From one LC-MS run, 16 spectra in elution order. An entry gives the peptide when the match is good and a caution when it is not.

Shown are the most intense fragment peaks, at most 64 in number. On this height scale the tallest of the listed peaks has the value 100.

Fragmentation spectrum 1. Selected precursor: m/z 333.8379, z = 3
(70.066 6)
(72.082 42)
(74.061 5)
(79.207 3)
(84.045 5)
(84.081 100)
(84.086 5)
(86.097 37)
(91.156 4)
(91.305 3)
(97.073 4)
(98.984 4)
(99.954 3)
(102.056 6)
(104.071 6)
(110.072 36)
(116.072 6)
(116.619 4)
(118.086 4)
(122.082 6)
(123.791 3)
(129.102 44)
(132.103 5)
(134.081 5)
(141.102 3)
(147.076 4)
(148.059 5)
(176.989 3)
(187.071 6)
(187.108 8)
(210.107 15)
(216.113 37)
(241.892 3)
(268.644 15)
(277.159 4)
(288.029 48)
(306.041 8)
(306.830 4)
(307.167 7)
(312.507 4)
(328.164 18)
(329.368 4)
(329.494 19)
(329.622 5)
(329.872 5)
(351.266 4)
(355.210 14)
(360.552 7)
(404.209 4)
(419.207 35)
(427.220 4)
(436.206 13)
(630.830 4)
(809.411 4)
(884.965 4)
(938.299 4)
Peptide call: no peptide assigned

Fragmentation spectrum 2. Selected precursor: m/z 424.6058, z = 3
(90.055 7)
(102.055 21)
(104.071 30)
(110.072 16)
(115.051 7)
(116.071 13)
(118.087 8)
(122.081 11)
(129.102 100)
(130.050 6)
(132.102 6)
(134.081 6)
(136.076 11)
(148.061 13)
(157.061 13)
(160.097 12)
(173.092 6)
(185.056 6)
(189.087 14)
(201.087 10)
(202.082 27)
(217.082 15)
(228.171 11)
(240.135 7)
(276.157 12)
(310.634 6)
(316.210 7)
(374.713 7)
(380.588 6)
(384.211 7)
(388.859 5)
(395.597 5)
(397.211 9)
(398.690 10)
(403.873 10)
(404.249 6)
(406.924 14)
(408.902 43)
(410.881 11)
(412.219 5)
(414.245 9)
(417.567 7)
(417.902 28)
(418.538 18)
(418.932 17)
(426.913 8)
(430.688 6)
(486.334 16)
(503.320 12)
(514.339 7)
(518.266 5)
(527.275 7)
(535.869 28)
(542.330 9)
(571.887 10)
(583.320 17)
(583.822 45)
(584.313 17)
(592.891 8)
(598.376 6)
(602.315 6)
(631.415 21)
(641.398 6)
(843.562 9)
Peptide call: unknown

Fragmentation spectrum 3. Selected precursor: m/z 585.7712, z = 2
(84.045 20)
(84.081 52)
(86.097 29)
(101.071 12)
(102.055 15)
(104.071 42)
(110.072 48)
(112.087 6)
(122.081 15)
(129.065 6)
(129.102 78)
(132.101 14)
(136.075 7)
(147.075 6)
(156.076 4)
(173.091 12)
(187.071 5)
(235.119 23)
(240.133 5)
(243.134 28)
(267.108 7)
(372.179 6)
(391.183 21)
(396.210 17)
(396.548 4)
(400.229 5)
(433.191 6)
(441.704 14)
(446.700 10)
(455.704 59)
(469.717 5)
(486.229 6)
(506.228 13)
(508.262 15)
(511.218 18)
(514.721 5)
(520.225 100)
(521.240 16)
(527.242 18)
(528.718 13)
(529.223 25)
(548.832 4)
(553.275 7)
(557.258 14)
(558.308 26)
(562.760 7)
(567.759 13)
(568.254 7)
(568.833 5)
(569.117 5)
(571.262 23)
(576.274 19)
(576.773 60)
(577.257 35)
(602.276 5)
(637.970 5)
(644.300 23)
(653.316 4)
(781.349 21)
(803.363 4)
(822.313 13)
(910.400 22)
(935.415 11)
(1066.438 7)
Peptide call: KERDDHEEL (moderate)
Interpreted peaks: 84.05 [imm E-H2O]; 84.08 [imm K-NH3]; 86.10 [imm L/I]; 102.06 [imm E]; 110.07 [imm H]; 112.09 [imm R-NH3]; 132.10 [y1]; 240.13 [b2-H2O]; 243.13 [y2-H2O]; 267.11 [internal HE]; 372.18 [y3-H2O]; 391.18 [b6++]; 446.70 [b7-H2O++]; 455.70 [b7++]; 511.22 [b8-H2O++]; 520.23 [b8++]; 527.24 [y4]; 576.77 [precursor-H2O++]; 577.26 [precursor-NH3++]; 644.30 [b5]; 910.40 [b7]

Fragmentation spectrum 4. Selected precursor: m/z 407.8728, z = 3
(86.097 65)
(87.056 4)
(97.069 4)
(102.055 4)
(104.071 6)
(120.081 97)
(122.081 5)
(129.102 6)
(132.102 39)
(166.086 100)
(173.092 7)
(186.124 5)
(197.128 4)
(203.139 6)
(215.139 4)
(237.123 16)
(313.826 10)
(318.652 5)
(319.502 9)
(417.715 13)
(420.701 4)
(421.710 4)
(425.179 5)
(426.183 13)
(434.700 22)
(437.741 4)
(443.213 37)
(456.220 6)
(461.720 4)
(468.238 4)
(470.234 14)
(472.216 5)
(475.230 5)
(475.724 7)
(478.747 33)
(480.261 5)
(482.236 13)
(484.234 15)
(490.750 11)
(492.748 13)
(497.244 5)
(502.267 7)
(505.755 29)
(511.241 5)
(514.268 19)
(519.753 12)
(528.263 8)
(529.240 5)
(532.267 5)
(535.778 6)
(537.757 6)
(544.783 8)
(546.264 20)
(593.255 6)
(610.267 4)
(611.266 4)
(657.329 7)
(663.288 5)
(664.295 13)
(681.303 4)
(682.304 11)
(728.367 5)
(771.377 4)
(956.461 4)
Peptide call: no reliable match

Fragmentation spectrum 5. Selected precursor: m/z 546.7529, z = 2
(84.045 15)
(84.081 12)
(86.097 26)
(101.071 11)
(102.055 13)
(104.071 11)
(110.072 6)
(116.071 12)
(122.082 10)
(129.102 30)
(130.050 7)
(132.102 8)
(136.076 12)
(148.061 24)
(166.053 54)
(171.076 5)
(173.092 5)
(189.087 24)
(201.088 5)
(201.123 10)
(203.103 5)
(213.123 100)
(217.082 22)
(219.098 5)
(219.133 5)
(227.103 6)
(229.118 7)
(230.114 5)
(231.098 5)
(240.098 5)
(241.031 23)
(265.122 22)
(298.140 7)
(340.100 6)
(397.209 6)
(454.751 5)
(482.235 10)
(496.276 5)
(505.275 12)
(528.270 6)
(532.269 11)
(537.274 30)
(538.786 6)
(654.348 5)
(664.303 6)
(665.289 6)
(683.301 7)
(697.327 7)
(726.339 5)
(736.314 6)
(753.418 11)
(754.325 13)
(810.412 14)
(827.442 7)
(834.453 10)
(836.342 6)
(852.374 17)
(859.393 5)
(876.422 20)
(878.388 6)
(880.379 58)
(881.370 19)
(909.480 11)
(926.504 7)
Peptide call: SEYDRTQPP (low)
Interpreted peaks: 84.05 [imm E-H2O]; 101.07 [imm Q]; 102.06 [imm E]; 116.07 [y1]; 136.08 [imm Y]; 189.09 [a2]; 213.12 [y2]; 217.08 [b2]; 859.39 [y7-NH3]; 876.42 [y7]; 880.38 [b7]

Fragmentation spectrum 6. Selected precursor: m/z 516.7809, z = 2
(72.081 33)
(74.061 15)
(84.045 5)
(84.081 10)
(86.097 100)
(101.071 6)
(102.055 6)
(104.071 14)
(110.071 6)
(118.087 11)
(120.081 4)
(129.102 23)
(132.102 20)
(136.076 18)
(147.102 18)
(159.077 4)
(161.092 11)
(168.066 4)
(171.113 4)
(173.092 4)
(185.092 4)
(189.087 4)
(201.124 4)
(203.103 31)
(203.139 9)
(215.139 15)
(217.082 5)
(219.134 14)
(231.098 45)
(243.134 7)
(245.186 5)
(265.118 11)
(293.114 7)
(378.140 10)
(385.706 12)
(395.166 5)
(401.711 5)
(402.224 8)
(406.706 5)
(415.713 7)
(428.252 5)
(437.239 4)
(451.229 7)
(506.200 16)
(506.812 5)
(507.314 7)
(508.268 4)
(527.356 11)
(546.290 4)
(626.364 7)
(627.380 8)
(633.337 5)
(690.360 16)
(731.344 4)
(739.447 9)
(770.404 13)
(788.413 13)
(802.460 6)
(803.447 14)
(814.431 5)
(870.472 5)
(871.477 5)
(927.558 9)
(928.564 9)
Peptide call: TEIKNIDTV (very low)
Interpreted peaks: 72.08 [imm V]; 74.06 [a1]; 84.05 [imm E-H2O]; 84.08 [imm K-NH3]; 86.10 [imm L/I]; 102.06 [imm E]; 118.09 [y1]; 201.12 [y2-H2O]; 203.10 [a2]; 219.13 [y2]; 231.10 [b2]; 508.27 [precursor-NH3++]; 802.46 [y7]; 814.43 [b7]

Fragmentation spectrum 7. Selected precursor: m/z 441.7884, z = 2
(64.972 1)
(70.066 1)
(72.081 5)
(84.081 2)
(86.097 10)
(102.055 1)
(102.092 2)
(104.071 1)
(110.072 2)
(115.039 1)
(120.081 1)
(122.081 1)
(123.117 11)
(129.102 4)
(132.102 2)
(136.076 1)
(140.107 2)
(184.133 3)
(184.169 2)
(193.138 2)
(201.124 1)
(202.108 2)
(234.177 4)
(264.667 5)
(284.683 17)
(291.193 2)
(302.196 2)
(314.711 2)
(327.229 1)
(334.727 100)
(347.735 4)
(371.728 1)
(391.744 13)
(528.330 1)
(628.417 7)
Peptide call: no reliable match

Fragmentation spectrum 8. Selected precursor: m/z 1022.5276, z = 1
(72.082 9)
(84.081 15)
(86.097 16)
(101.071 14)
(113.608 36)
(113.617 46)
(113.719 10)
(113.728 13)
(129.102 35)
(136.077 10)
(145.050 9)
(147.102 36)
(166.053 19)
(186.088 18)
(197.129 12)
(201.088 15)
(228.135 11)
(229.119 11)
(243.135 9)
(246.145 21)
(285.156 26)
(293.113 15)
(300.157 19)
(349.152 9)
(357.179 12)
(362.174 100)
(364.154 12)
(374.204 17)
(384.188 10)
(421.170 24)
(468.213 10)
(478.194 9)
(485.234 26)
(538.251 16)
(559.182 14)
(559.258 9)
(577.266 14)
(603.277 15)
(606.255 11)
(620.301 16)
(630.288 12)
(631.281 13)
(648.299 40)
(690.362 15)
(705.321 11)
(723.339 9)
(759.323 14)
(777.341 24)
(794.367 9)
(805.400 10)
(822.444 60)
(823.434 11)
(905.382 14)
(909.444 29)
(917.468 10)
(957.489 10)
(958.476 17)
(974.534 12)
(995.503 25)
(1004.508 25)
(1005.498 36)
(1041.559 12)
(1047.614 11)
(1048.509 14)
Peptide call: IENQYRSL (high)
Monoisotopic mass: 1021.5193 Da | Precursor mass error: +1.0 ppm | Backbone bonds with an ion: 5 of 7 | Organism: Homo sapiens
Interpreted peaks: 86.10 [imm L/I]; 101.07 [imm Q]; 136.08 [imm Y]; 243.14 [b2]; 357.18 [b3]; 468.21 [b4-NH3]; 485.23 [b4]; 620.30 [a5]; 630.29 [b5-H2O]; 648.30 [b5]; 909.44 [y7]; 1004.51 [precursor-H2O]; 1005.50 [precursor-NH3]

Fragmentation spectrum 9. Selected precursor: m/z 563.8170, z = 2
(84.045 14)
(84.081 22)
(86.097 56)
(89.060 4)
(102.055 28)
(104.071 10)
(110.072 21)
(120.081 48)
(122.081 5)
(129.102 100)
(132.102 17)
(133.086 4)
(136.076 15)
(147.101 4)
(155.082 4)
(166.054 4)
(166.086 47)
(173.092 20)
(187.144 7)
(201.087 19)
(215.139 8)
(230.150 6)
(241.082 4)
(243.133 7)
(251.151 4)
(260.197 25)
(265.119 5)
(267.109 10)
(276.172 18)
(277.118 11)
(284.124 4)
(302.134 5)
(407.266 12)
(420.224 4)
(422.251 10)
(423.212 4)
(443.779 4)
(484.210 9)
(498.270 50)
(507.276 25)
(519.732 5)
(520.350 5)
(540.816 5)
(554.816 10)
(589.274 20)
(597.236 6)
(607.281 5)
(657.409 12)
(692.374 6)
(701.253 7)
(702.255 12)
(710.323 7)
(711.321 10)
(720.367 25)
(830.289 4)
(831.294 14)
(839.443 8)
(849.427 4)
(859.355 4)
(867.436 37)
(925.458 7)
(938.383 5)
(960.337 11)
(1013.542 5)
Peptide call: [Gln->pyro-Glu]-QETKHIFKI (very high)
Monoisotopic mass: 1125.6182 Da | Precursor mass error: +1.1 ppm | Backbone bonds with an ion: 6 of 8 | Organism: Homo sapiens
Interpreted peaks: 84.05 [a1]; 84.08 [imm K-NH3]; 86.10 [imm L/I]; 102.06 [imm E]; 110.07 [imm H]; 120.08 [imm F]; 132.10 [y1]; 230.15 [internal TK]; 241.08 [b2]; 251.15 [internal HI]; 260.20 [y2]; 276.17 [internal FK]; 407.27 [y3]; 443.78 [y7++]; 498.27 [b8++]; 520.35 [y4]; 554.82 [precursor-H2O++]; 589.27 [b5-H2O]; 607.28 [b5]; 657.41 [y5]; 692.37 [a6]; 720.37 [b6]; 839.44 [a7]; 849.43 [b7-H2O]; 867.44 [b7]

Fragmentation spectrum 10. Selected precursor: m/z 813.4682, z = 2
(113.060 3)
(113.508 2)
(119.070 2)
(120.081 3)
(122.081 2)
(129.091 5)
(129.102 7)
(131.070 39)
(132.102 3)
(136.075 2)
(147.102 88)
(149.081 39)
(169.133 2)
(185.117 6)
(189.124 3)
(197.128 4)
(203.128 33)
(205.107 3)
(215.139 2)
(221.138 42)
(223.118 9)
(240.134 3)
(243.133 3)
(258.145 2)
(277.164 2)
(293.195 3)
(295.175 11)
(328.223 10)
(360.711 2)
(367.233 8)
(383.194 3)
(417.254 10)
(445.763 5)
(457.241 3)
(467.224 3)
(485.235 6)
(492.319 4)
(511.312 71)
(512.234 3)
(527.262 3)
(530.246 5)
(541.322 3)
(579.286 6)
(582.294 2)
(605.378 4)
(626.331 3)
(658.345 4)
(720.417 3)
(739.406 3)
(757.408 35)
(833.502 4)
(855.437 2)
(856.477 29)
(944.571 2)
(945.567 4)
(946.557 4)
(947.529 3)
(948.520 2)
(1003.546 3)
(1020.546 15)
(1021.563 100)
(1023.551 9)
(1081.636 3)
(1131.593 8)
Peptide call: unidentified

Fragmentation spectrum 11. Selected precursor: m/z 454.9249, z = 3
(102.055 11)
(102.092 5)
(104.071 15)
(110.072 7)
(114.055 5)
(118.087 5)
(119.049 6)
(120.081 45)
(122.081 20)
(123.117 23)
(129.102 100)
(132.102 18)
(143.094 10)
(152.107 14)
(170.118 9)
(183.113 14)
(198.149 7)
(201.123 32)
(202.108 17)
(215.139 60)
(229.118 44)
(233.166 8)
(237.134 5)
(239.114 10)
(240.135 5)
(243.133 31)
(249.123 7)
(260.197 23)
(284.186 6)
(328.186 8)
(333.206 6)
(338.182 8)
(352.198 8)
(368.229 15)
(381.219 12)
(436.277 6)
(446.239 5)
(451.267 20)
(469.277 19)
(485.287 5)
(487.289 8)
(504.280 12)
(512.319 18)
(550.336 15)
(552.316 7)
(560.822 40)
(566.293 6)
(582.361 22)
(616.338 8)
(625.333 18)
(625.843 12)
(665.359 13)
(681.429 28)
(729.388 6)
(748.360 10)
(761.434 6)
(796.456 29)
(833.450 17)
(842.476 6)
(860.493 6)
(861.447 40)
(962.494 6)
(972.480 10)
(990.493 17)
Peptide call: LEFLDRESIKL (very high)
Monoisotopic mass: 1361.7555 Da | Precursor mass error: -1.9 ppm | Backbone bonds with an ion: 7 of 10
Interpreted peaks: 102.06 [imm E]; 120.08 [imm F]; 132.10 [y1]; 215.14 [a2]; 243.13 [b2]; 260.20 [y2]; 487.29 [y8++]; 552.32 [y9-NH3++]; 560.82 [y9++]; 616.34 [b10++]; 625.33 [y10++]; 842.48 [y7-H2O]; 860.49 [y7]; 962.49 [a8]; 972.48 [b8-H2O]; 990.49 [b8]

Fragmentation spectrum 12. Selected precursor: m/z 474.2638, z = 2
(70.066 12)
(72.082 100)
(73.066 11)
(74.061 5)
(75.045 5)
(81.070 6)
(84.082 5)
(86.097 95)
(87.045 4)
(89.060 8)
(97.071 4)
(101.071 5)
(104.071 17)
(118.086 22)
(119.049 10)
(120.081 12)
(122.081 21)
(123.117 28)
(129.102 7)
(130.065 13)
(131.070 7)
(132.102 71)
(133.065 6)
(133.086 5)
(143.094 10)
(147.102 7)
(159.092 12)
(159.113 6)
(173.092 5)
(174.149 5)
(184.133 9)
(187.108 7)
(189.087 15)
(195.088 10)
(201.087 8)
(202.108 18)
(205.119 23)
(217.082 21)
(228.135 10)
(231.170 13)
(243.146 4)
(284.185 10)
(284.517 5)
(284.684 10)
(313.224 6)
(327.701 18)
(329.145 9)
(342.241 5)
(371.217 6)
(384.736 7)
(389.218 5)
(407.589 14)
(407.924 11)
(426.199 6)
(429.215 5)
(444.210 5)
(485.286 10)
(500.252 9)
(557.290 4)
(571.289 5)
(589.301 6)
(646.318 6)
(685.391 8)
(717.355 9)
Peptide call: AEQFLGAVL (high)
Monoisotopic mass: 946.5124 Da | Precursor mass error: +0.7 ppm | Backbone bonds with an ion: 6 of 8 | Organism: Homo sapiens
Interpreted peaks: 72.08 [imm V]; 86.10 [imm L/I]; 101.07 [imm Q]; 120.08 [imm F]; 132.10 [y1]; 173.09 [a2]; 201.09 [b2]; 228.14 [internal GAV]; 231.17 [y2]; 329.15 [b3]; 389.22 [internal QFL]; 571.29 [b5-H2O]; 589.30 [b5]; 646.32 [b6]; 717.36 [b7]

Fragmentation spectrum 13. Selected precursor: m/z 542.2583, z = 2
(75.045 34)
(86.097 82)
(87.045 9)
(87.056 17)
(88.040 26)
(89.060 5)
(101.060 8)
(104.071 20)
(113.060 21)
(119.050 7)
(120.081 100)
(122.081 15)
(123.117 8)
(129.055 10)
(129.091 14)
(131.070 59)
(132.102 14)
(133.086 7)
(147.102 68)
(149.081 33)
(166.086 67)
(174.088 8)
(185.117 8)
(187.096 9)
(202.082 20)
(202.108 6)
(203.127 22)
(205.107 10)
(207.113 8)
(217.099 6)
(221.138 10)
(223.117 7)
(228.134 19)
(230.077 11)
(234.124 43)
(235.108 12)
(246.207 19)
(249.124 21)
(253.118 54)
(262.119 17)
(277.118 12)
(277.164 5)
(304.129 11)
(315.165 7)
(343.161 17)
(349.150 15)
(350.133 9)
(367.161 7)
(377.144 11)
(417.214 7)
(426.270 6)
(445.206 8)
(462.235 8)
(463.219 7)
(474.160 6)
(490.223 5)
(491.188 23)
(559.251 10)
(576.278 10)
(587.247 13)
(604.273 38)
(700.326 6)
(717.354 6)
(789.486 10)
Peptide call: NFDNILNSF (very high)
Monoisotopic mass: 1082.5033 Da | Precursor mass error: -1.1 ppm | Backbone bonds with an ion: 7 of 8 | Organism: Homo sapiens
Interpreted peaks: 86.10 [imm L/I]; 87.06 [a1]; 88.04 [imm D]; 120.08 [imm F]; 166.09 [y1]; 174.09 [internal NS-CO]; 202.08 [internal NS]; 228.13 [internal NI]; 230.08 [internal DN]; 234.12 [a2]; 235.11 [y2-H2O]; 253.12 [y2]; 262.12 [b2]; 315.17 [internal LNS]; 343.16 [internal DNI]; 349.15 [a3]; 350.13 [y3-NH3]; 367.16 [y3]; 377.14 [b3]; 462.24 [y4-H2O]; 463.22 [y4-NH3]; 474.16 [b4-NH3]; 491.19 [b4]; 576.28 [a5]; 587.25 [b5-NH3]; 604.27 [b5]; 700.33 [b6-NH3]; 717.35 [b6]

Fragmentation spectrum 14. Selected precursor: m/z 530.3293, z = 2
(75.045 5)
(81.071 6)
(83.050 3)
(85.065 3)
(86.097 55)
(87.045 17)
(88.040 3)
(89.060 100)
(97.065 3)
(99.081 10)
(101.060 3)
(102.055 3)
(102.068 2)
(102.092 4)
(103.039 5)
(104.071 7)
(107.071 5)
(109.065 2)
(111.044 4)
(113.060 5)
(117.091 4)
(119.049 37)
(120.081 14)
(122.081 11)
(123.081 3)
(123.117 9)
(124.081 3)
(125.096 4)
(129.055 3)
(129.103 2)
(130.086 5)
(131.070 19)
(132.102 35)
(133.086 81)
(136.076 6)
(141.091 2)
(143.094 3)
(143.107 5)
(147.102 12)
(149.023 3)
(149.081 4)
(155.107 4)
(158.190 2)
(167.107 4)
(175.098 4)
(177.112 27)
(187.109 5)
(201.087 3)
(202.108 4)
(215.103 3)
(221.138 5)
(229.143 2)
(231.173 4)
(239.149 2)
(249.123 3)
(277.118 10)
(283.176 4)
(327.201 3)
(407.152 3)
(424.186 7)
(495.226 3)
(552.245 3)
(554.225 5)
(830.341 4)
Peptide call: none found

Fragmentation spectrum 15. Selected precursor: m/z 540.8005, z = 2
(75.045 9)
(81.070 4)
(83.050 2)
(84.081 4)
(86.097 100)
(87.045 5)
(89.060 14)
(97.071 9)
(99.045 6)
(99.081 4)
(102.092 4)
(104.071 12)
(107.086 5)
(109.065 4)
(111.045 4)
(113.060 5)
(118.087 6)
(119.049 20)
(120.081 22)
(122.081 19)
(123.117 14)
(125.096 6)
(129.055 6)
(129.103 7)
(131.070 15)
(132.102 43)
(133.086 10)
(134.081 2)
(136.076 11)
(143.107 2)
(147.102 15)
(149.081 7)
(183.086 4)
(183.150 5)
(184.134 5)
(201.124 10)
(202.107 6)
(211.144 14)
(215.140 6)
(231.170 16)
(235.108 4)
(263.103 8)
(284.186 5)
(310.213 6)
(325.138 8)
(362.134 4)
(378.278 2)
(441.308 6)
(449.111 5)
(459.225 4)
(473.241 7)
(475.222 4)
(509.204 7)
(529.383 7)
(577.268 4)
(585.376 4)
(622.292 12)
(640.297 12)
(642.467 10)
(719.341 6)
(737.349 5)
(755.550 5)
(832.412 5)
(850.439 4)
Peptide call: FDYTLPLVL (high)
Monoisotopic mass: 1079.5903 Da | Precursor mass error: -3.6 ppm | Backbone bonds with an ion: 5 of 8
Interpreted peaks: 86.10 [imm L/I]; 120.08 [imm F]; 132.10 [y1]; 136.08 [imm Y]; 183.15 [internal LP-CO]; 211.14 [internal LP]; 215.14 [internal TL]; 231.17 [y2]; 235.11 [a2]; 263.10 [b2]; 310.21 [internal PLV]; 441.31 [y4]; 509.20 [b4-H2O]; 622.29 [b5-H2O]; 640.30 [b5]; 719.34 [b6-H2O]; 737.35 [b6]; 832.41 [b7-H2O]; 850.44 [b7]

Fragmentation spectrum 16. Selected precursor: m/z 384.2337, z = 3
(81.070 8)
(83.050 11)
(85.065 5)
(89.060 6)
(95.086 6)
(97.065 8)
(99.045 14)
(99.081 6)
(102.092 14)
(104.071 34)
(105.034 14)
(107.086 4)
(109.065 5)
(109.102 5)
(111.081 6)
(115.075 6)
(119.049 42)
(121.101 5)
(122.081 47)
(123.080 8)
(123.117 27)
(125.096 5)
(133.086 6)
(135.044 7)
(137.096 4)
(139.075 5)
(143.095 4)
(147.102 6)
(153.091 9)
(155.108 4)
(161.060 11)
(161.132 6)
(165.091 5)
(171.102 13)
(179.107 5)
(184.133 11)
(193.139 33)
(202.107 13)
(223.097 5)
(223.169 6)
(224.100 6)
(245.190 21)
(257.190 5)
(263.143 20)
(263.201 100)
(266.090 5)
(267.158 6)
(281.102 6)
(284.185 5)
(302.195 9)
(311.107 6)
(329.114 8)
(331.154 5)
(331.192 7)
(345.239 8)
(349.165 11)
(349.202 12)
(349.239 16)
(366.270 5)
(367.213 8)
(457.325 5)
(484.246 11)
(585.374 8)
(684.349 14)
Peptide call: not identified

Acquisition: The sample was sourced from Homo sapiens. Experimental condition: strain: HMy2.C1R transfected with HLA-B*40:02; material: B lymphoblastoid cells; extract: HLA class I-bound peptides (W6/32 immunoaffinity, acid elution). No protease was used to prepare these peptides. Instrument: Q Exactive (fragmentation by HCD).